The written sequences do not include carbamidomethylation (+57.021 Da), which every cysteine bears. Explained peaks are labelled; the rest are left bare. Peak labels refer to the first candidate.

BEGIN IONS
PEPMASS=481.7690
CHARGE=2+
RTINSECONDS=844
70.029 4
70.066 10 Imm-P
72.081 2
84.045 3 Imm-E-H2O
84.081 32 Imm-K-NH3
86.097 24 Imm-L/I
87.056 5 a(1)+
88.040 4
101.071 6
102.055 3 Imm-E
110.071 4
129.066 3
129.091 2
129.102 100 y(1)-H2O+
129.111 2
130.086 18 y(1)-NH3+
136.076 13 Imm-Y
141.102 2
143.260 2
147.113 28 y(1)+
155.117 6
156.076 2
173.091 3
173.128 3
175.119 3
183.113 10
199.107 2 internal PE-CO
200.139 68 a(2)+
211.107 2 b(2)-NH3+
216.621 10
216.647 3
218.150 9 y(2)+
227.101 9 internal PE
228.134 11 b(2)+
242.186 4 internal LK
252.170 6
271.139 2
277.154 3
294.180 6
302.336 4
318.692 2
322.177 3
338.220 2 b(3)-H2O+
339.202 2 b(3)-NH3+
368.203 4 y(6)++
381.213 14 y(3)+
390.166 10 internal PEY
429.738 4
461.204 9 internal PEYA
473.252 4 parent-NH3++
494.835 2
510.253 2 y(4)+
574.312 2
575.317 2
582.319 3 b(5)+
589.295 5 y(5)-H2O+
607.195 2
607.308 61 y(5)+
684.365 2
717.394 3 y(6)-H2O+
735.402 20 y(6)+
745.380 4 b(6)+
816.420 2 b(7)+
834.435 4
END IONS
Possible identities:
  NLKPEYAK	high, 99%
PTMs: none
Elemental formula: C44H71N11O13
Monoisotopic mass: 961.5233 Da
Error: +0.2 ppm
Explained intensity: 81%
Protein: Protein disulfide isomerase PDI1 (QR46_3714, A0A132NQF6)
Protein positions: 46-53
Organism: Giardia duodenalis
Precursor neutral mass: 961.523 Da

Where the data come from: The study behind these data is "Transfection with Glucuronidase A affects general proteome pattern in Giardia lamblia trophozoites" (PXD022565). The sample material stems from Giardia duodenalis assemblage B. The peptides come from proteins digested with trypsin. Mass spectrometer: Q Exactive HF. Fragmentation method: HCD.